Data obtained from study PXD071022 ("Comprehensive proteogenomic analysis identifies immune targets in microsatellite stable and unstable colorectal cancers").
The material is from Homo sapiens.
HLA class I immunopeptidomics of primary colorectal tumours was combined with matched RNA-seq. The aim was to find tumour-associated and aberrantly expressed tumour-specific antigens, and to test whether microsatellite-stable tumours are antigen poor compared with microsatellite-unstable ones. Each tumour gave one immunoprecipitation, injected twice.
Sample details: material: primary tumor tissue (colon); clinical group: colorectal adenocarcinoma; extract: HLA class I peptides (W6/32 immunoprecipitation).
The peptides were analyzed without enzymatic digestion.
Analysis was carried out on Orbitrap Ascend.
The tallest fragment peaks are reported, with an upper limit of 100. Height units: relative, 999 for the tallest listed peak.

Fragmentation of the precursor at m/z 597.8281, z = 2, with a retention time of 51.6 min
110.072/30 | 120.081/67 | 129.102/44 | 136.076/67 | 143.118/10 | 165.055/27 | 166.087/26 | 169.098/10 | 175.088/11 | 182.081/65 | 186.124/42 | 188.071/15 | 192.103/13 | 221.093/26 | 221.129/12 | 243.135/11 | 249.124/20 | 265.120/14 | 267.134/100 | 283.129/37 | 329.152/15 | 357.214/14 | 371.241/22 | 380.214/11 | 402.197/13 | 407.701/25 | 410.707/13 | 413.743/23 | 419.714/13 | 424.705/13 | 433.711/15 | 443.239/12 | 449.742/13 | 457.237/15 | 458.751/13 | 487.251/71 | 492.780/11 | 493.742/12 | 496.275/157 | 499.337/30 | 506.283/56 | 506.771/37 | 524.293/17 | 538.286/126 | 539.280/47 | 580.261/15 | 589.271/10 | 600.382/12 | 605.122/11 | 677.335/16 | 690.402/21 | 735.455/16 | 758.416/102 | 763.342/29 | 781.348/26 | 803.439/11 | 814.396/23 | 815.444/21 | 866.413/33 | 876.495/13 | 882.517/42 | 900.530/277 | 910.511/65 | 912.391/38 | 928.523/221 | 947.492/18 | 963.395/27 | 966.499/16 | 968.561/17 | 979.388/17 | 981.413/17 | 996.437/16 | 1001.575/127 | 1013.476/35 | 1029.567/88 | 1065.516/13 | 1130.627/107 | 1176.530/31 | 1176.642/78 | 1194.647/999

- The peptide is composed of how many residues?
  Residues: 11.

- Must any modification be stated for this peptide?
  No modifications to list.

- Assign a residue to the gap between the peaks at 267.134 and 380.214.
  The observed gap, 113.080, agrees with the residue mass of leucine or isoleucine (L/I), 113.084.

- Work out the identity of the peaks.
  immonium F 120.08 | y1 166.09 | y2-H2O 249.12 | y2 267.13 | b3 371.24 | y3 380.21 | b4 499.34 | b10-H2O++ 506.28 | b10-NH3++ 506.77 | b7 758.42 | b8 815.44 | a9 900.53 | b9-H2O 910.51 | b9 928.52 | a10 1001.58 | b10 1029.57 | p 1194.65

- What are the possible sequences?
  1. RTLKSGDGITF [very strong, 99%]

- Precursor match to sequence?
  From the calculated m/z, 597.8275, an error of +1.0 ppm follows.

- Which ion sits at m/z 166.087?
  m/z 166.087 = y1; the last residue (F), charge 1+.